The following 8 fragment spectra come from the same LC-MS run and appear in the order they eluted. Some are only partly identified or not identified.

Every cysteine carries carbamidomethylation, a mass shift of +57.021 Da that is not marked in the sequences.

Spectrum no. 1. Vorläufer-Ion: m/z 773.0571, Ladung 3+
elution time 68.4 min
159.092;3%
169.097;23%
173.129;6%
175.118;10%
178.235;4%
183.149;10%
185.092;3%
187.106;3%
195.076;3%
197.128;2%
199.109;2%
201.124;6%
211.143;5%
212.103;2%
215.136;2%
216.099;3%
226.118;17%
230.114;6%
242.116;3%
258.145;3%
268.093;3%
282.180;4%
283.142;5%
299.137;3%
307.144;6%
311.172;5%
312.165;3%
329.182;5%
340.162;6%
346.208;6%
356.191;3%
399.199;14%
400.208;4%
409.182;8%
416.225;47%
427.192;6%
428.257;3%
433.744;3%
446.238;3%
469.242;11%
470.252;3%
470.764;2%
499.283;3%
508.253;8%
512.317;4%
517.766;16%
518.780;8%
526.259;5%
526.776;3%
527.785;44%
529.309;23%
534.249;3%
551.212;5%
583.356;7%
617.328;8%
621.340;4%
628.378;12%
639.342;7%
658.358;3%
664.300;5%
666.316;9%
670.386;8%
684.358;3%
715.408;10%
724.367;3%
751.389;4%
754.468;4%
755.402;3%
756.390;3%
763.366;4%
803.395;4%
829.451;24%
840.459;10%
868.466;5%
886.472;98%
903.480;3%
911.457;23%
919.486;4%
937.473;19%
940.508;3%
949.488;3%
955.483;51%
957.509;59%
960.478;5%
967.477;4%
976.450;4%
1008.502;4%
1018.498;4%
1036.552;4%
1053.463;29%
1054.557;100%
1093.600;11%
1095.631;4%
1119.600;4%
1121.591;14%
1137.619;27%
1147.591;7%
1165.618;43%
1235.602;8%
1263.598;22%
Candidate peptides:
1. LRLEASTS(ph)DPLPAGGGSVLPGSR 50%
2. LRLEAST(ph)SDPLPAGGGSVLPGSR 45%
3. LRLEAS(ph)TSDPLPAGGGSVLPGSR 5%
These differ only in where the modification sits.
Source protein: PH and SEC7 domain-containing protein 1 (Psd, Q5DTT2)
Observed mass: 2316.149 Da
Identified fragments (top candidate): 175.12: y1 | 416.23: y4 | 529.31: y5 | 628.38: y6 | 715.41: y7 | 829.45: y9 | 886.47: y10 | 957.51: y11 | 1054.56: y12 | 527.79: y12^2 | 512.32: b4 | 583.36: b5 | 670.39: b6 | 1053.46: b9 | 1263.60: b11 | 399.20: y4-17 | 755.40: y8-17 | 868.47: y10-18 | 470.25: y11-18^2 | 1036.55: y12-18 | 518.78: y12-18^2 | 840.46: b8-98 | 955.48: b9-98 | 526.78: b10-98^2 | 1165.62: b11-98 | 1235.60: a11 | 169.10: internal PA | 183.15: internal PL-28 | 187.11: internal SV | 211.14: internal PL | 226.12: internal PAG | 282.18: internal LPA | 283.14: internal PAGG | 340.16: internal PAGGG | 427.19: internal PAGGGS

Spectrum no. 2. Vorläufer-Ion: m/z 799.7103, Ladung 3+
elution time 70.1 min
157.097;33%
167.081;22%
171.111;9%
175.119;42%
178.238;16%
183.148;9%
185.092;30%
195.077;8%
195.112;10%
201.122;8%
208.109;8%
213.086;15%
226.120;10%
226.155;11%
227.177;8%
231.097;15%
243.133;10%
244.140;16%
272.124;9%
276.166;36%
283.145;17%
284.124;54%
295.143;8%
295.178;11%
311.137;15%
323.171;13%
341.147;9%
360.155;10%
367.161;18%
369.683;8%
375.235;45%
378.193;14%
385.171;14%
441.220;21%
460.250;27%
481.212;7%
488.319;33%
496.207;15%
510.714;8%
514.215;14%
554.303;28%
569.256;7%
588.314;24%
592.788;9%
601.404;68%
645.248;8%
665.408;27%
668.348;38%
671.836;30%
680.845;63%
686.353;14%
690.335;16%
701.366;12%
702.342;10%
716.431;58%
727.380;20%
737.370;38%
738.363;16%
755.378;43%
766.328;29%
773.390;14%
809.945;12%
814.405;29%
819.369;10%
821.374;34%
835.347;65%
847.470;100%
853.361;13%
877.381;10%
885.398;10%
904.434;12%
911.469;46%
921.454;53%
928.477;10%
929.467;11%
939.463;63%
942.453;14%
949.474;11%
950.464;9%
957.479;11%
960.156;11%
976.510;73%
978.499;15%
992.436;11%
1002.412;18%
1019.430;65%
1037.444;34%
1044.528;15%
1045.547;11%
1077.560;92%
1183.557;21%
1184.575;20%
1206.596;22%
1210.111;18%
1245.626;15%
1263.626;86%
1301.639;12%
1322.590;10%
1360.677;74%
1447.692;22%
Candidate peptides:
1. SRQS(ph)LNSPSPGETEMDLLVTR 90%
2. S(ph)RQSLNSPSPGETEMDLLVTR 5%
These differ only in where the modification sits.
Mods: phosphorylation on S4
Theoretical neutral mass: 2396.1043 Da
Cleavages seen: 16 of 20
Observed mass: 2396.109 Da
Identified fragments (top candidate): 175.12: y1 | 276.17: y2 | 375.24: y3 | 488.32: y4 | 601.40: y5 | 716.43: y6 | 847.47: y7 | 976.51: y8 | 1077.56: y9 | 1206.60: y10 | 1263.63: y11 | 1360.68: y12 | 680.85: y12^2 | 1447.69: y13 | 244.14: b2 | 766.33: b6 | 853.36: b7 | 1037.44: b9 | 1245.63: y11-18 | 671.84: y12-18^2 | 921.45: y17-17^2 | 441.22: b4-98 | 554.30: b5-98 | 668.35: b6-98 | 755.38: b7-98 | 835.35: b7-18 | 378.19: b7-98^2 | 939.46: b9-98 | 1019.43: b9-18 | 510.71: b9-17^2 | 157.10: internal SP-28 | 167.08: internal SP-18 | 185.09: internal SP | 201.12: internal VT | 213.09: internal ET-18 | 227.18: internal LL | 231.10: internal ET | 272.12: internal SPS | 284.12: internal PGE | 385.17: internal PGET | 514.22: internal PGETE | 569.26: internal PSPGET

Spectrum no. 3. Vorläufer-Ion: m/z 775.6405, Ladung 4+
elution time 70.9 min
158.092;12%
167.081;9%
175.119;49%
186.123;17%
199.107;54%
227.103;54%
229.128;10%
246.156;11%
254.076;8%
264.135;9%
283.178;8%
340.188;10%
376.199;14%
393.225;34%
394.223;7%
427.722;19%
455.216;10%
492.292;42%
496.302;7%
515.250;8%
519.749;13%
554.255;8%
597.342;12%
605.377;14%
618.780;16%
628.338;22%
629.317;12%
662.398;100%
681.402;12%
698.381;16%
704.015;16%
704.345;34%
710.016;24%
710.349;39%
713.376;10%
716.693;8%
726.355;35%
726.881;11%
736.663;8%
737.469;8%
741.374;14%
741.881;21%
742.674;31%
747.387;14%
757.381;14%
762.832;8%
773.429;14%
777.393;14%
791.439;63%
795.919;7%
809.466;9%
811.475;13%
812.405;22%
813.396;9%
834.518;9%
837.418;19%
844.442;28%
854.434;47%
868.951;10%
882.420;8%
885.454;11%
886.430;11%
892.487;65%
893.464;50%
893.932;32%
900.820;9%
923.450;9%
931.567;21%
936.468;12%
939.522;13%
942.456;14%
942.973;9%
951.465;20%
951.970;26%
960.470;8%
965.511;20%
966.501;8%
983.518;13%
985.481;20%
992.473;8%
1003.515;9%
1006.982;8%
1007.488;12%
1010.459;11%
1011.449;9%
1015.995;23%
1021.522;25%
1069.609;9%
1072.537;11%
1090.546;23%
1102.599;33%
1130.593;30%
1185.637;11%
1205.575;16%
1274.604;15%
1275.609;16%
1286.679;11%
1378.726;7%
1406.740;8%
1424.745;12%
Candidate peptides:
1. LRPQSVQSSFPSPPS(ph)PSSDVQLTTLAHR 85%
2. LRPQSVQSSFPSPPSPSS(ph)DVQLTTLAHR 5%
3. LRPQSVQSSFPSPPSPS(ph)SDVQLTTLAHR 5%
These differ only in where the modification sits.
Mods: phosphorylation on S15
Theoretical neutral mass: 3098.5186 Da
Cleavages seen: 11 of 27
Source protein: Lipid droplet-regulating VLDL assembly factor AUP1 (Aup1, P70295)
Observed mass: 3098.533 Da
Identified fragments (top candidate): 175.12: y1 | 496.30: y4 | 597.34: y5 | 698.38: y6 | 811.48: y7 | 939.52: y8 | 1424.75: y13 | 985.48: y18^2 | 681.40: b6 | 809.47: b7 | 983.52: b9 | 1130.59: b10 | 158.09: y1-17 | 1406.74: y13-18 | 747.39: y14-98^2 | 795.92: y15-98^2 | 844.44: y16-98^2 | 936.47: y18-98^2 | 791.44: b7-18 | 965.51: b9-18 | 966.50: b9-17 | 1102.60: a10

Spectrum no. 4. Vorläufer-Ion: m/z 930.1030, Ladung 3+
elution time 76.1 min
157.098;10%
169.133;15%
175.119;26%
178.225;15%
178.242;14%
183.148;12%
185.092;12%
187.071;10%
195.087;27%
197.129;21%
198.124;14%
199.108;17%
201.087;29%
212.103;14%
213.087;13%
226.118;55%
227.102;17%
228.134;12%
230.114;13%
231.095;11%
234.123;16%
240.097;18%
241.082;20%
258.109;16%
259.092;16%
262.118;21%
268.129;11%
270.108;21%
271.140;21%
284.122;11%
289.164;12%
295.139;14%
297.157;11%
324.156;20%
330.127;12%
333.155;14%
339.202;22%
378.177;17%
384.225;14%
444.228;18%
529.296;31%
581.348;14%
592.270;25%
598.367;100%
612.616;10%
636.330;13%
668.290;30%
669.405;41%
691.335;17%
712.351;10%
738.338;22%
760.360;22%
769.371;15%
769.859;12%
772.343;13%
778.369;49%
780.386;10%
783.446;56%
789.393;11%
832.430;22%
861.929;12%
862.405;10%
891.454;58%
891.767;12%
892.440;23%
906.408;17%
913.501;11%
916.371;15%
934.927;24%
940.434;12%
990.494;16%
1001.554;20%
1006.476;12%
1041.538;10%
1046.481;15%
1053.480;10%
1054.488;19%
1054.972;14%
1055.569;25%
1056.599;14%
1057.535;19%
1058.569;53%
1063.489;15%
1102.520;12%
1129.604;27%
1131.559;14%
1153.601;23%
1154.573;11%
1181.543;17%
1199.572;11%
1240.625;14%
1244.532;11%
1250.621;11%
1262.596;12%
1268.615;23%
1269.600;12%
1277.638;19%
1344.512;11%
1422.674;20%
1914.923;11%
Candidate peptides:
1. HGVFLVRDSSTS(ph)PGDYVLSVSENSR 55%
2. HGVFLVRDSS(ph)TSPGDYVLSVSENSR 15%
3. HGVFLVRDS(ph)STSPGDYVLSVSENSR 10%
4. HGVFLVRDSST(ph)SPGDYVLSVSENSR 10%
These differ only in where the modification sits.
Source protein: Adapter molecule crk (Crk, Q64010)
Observed mass: 2787.287 Da
Identified fragments (top candidate): 175.12: y1 | 592.27: y5 | 691.34: y6 | 778.37: y7 | 891.45: y8 | 1153.60: y10 | 1268.62: y11 | 1422.67: y13 | 195.09: b2 | 760.36: y7-18 | 1250.62: y11-18 | 769.37: b15-98^2 | 940.43: b17-18^2

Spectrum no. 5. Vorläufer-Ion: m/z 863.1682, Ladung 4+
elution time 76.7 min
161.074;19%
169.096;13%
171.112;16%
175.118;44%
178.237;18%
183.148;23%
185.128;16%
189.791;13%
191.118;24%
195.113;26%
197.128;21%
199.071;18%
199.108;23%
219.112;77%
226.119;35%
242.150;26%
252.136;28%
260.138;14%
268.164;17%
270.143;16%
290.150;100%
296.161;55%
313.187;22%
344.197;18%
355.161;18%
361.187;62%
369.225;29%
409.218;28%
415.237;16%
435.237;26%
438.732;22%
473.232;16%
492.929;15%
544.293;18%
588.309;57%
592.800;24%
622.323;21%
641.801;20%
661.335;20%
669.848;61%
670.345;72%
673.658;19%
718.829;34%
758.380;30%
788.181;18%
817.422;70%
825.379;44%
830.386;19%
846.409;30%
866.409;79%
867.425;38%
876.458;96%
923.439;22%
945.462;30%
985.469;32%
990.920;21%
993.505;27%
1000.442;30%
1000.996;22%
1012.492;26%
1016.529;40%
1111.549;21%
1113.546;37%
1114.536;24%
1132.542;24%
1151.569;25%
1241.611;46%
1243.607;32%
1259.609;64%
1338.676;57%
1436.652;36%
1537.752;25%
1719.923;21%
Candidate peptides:
1. AFAAVPTVHPPENSATQPPTPGPAAS(ph)PEQLSFR 90%
Mods: phosphorylation on S26
Theoretical neutral mass: 3448.6453 Da
Cleavages seen: 9 of 32
Source protein: Protein scribble homolog (Scrib, Q80U72)
Observed mass: 3448.644 Da
Identified fragments: 175.12: y1 | 409.22: y3 | 876.46: y7 | 438.73: y7^2 | 641.80: y11^2 | 1436.65: y13 | 718.83: y13^2 | 866.41: y16^2 | 219.11: b2 | 290.15: b3 | 361.19: b4 | 592.80: y11-98^2 | 1241.61: y12-98 | 1338.68: y13-98 | 669.85: y13-98^2 | 817.42: y16-98^2 | 1132.54: y22-98^2 | 191.12: a2 | 169.10: internal PA | 171.11: internal AV | 195.11: internal PP | 197.13: internal VP | 199.11: internal PT | 226.12: internal QP | 242.15: internal QL | 252.14: internal PGP | 268.16: internal AVP | 296.16: internal PPT | 355.16: internal PEQ | 435.24: internal PTVH | 670.35: y13-98^2 isotope

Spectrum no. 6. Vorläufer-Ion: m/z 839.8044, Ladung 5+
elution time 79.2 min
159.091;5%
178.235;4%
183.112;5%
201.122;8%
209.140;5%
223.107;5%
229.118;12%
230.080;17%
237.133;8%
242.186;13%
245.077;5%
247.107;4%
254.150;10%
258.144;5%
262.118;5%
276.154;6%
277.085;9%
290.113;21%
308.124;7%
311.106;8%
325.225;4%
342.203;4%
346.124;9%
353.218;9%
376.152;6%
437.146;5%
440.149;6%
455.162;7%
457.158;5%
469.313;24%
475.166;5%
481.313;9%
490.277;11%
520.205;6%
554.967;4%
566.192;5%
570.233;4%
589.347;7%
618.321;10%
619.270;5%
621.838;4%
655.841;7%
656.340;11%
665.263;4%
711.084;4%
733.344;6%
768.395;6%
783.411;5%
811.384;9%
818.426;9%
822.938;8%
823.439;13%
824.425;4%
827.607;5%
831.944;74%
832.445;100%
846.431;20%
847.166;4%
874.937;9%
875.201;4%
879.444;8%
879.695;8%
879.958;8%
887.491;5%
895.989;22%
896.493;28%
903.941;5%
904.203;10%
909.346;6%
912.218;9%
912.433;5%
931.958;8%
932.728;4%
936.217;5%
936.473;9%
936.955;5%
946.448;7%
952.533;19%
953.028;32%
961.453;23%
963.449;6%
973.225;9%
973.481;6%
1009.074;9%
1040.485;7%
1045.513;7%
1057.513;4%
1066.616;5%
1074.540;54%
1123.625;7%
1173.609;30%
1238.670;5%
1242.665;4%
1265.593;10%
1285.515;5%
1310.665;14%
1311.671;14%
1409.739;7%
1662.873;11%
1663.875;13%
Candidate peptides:
1. GSYM(ox)EVEDNRS(ph)QVETEDLILKPGVVHVIDIDRGEEK 45%
2. GSYM(ox)EVEDNRSQVET(ph)EDLILKPGVVHVIDIDRGEEK 25%
3. GS(ph)YM(ox)EVEDNRSQVETEDLILKPGVVHVIDIDRGEEK 15%
These differ only in where the modification sits.
Source protein: Aquaporin-4 (Aqp4, P55088)
Observed mass: 4193.986 Da
Identified fragments (top candidate): 276.15: y2 | 618.32: y5 | 733.34: y6 | 846.43: y7 | 961.45: y8 | 1074.54: y9 | 1173.61: y10 | 1310.67: y11 | 655.84: y11^2 | 1409.74: y12 | 783.41: y14^2 | 1662.87: y15 | 831.94: y15^2 | 554.97: y15^3 | 895.99: y16^2 | 952.53: y17^2 | 1009.07: y18^2 | 308.12: b3 | 455.16: b4 | 258.14: y2-18 | 1057.51: y9-17 | 822.94: y15-18^2 | 823.44: y15-17^2 | 290.11: b3-18 | 437.15: b4-18 | 520.21: b5-64 | 566.19: b5-18 | 619.27: b6-64 | 665.26: b6-18 | 254.15: internal PGV | 342.20: internal DLI | 346.12: internal TED | 353.22: internal PGVV | 376.15: internal M(ox)EV | 440.15: internal YM(ox)E | 475.17: internal ETED | 490.28: internal PGVVH | 589.35: internal PGVVHV | 832.45: y15^2 isotope | 896.49: y16^2 isotope | 953.03: y17^2 isotope | 1311.67: y11 isotope | 1663.88: y15 isotope

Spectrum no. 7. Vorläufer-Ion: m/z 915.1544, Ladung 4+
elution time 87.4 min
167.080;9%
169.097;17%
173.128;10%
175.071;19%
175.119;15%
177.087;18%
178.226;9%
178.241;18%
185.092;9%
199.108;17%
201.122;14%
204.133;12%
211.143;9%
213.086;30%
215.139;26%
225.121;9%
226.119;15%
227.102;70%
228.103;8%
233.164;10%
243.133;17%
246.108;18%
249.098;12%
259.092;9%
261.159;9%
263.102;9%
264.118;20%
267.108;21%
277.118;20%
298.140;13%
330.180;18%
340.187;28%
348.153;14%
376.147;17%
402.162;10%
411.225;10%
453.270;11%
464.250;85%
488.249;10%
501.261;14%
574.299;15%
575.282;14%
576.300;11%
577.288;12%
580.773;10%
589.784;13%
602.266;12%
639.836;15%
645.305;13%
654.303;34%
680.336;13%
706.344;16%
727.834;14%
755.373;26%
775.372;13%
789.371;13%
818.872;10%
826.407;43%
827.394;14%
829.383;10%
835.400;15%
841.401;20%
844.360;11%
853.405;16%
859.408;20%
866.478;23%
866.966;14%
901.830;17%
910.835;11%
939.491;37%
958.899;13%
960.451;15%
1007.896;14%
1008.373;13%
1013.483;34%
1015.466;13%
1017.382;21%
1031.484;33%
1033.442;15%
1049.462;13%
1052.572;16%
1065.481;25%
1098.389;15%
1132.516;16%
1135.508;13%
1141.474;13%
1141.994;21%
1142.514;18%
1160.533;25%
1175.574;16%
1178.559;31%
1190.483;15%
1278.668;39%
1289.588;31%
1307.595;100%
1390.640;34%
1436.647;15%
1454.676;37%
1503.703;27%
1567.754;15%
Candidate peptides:
1. EHM(ox)MDGVTTRTFCGT(ph)PDYIAPEIIAYQPYGK 20%
2. EHM(ox)MDGVT(ph)TRTFCGTPDYIAPEIIAYQPYGK 20%
3. EHMM(ox)DGVTTRTFCGTPDY(ph)IAPEIIAYQPYGK 15%
4. EHM(ox)MDGVTT(ph)RTFCGTPDYIAPEIIAYQPYGK 15%
These differ only in where the modification sits.
Observed mass: 3656.588 Da
Identified fragments (top candidate): 204.13: y2 | 464.25: y4 | 755.37: y6 | 826.41: y7 | 939.49: y8 | 1052.57: y9 | 1278.67: y11 | 639.84: y11^2 | 267.11: b2 | 910.84: b15^2 | 1190.48: b20^2 | 575.28: y5-17 | 249.10: b2-18 | 901.83: b15-18^2 | 1008.37: b17-17^2 | 1141.47: b20-98^2 | 298.14: internal APE | 340.19: internal PEI | 376.15: internal PDY | 411.23: internal IAPE | 453.27: internal PEII
Probably co-isolated: ELTEEKETAFEFLSSA/2 at m/z 915.93, with 177.09: y2 | 243.13: b2 | 264.12: y3 | 602.27: b5 | 960.45: b8 | 1031.48: b9 | 1178.56: b10 | 1307.60: b11 | 1567.75: b13

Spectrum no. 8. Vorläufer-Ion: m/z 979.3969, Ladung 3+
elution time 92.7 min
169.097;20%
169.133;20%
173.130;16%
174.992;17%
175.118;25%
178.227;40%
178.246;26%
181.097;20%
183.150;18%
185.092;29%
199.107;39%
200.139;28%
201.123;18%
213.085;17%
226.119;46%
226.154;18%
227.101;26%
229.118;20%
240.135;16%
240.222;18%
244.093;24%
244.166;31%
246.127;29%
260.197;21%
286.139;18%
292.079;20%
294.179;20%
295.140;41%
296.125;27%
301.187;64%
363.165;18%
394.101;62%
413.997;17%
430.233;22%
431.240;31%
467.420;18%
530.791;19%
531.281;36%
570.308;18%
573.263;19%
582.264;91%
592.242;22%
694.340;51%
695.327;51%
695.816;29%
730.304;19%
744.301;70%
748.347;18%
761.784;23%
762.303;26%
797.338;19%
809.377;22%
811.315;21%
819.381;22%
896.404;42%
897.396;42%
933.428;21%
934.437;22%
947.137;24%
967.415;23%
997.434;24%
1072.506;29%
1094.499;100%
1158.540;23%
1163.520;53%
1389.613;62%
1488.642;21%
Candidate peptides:
1. SSSFQDLYCMMVPES(ph)PTSDYTEGPK 90%
Mods: phosphorylation on S15
Theoretical neutral mass: 2935.1639 Da
Cleavages seen: 10 of 24
Source protein: Diacylglycerol lipase-alpha (Dagla, Q6WQJ1)
Observed mass: 2935.169 Da
Identified fragments: 244.17: y2 | 301.19: y3 | 430.23: y4 | 531.28: y5 | 694.34: y6 | 809.38: y7 | 896.40: y8 | 997.43: y9 | 1094.50: y10 | 744.30: y13^2 | 226.15: y2-18 | 1163.52: y11-98 | 582.26: y11-98^2 | 1389.61: y13-98 | 244.09: b3-18 | 286.14: internal PTS | 363.17: internal SFQ | 394.10: internal PES(ph)

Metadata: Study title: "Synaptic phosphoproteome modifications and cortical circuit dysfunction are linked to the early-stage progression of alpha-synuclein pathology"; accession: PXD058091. Material from Mus musculus was analysed. Recorded for this sample: strain: C57; material: sensorimotor cortex homogenate; treatment: alpha-synuclein preformed fibrils; time: 3 months post-injection; extract: phosphopeptide enrichment (PolyMAC). Enzymatic digestion was performed using trypsin. Acquired on Orbitrap Fusion Lumos with HCD.